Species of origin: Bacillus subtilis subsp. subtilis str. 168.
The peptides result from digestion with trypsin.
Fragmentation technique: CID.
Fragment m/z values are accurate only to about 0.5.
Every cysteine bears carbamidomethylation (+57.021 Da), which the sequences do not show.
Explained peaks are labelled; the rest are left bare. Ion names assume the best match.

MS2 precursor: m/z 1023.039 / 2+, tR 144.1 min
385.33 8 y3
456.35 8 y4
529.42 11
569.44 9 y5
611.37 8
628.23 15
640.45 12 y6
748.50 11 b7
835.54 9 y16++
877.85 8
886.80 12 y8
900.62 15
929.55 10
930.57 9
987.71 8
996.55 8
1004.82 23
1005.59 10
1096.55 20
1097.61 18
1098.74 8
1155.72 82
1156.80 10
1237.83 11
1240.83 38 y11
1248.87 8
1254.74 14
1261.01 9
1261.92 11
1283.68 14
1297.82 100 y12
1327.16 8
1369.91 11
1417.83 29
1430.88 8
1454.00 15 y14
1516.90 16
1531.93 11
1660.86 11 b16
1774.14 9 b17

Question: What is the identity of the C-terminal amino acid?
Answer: It is arginine (R).

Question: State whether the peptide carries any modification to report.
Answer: None.

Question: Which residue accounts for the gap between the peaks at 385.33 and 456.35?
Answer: The gap amounts to 71.02; the matching residue is alanine (A) at residue mass 71.04.

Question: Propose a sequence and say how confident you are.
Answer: MMISEGVGPEQFVALALPR
Certainty: probable